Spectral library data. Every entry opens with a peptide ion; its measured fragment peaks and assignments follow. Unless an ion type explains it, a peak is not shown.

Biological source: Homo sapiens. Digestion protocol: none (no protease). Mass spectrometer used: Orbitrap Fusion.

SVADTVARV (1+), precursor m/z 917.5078
159.113: 37 "a2+"
187.108: 34 "b2+"
270.108: 32 "internal-ADT-H2O"
288.119: 52 "internal-ADT"
373.171: 42 "b4+"
428.261: 31 "internal-TVAR"
444.294: 51 "y4+"
456.209: 193 "b5-H2O+"
474.221: 172 "b5+"
545.341: 1000 "y5+"
555.277: 79 "b6-H2O+"
573.288: 52 "b6+"
800.430: 205 "b8+"
899.496: 104 "precursor-H2O+"
900.481: 52 "precursor-NH3+"
Confidence in the match: very strong

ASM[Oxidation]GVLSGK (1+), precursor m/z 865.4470
204.135: 41 "y2+"
270.182: 20 "internal-GVL"
291.166: 227 "y3+"
299.136: 26 "b4-CH4SO+"
304.134: 32 "internal-M[Oxidation]GV"
306.113: 25 "b3+"
345.123: 18 "b4-H2O+"
363.133: 161 "b4+"
391.165: 37 "internal-SM[Oxidation]GV"
398.206: 112 "b5-CH4SO+"
404.251: 322 "y4+"
434.207: 191 "a5+"
444.193: 62 "b5-H2O+"
462.205: 119 "b5+"
503.322: 32 "y5+"
511.290: 45 "b6-CH4SO+"
560.341: 116 "y6+"
643.379: 55 "y7-CH4SO+"
801.446: 1000 "precursor-CH4SO+"
847.434: 65 "precursor-H2O+"
Confidence in the match: very strong

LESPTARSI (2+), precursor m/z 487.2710
102.055: 56 "imm E"
132.102: 17 "y1+"
157.097: 67 "internal-SP-CO"
185.092: 47 "internal-SP"
199.108: 16 "internal-PT"
215.139: 378 "a2+"
243.134: 231 "b2+"
322.690: 141 "y6++"
330.167: 27 "b3+"
357.200: 63 "y7-H2O++"
375.235: 43 "y3+"
426.245: 23 "internal-PTAR"
446.273: 132 "y4+"
513.278: 52 "internal-PTARS"
529.311: 37 "y5-H2O+"
547.321: 343 "y5+"
626.368: 28 "y6-H2O+"
627.346: 35 "y6-NH3+"
644.374: 590 "y6+"
713.395: 52 "y7-H2O+"
714.379: 50 "y7-NH3+"
731.405: 1000 "y7+"
842.438: 93 "b8+"
860.449: 257 "y8+"
Confidence in the match: very strong

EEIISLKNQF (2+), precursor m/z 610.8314
102.054: 161 "a1+"
120.081: 318 "imm F"
166.087: 56 "y1+"
173.128: 51 "internal-IS-CO"
201.123: 42 "internal-IS"
231.098: 476 "a2+"
241.082: 306 "b2-H2O+"
242.187: 45 "internal-LK"
243.109: 165 "internal-NQ"
259.093: 1000 "b2+"
296.197: 57 "internal-IIS-H2O"
314.208: 42 "internal-IIS"
329.218: 56 "internal-SLK"
354.167: 159 "b3-H2O+"
372.178: 200 "b3+"
391.161: 62 "y3-NH3+"
408.190: 58 "y3+"
443.263: 194 "internal-SLKN"
519.257: 219 "y4-NH3+"
536.284: 385 "y4+"
554.286: 96 "b5-H2O+"
649.369: 227 "y5+"
719.375: 281 "y6-NH3+"
736.401: 469 "y6+"
832.459: 54 "y7-NH3+"
849.486: 276 "y7+"
Confidence in the match: very strong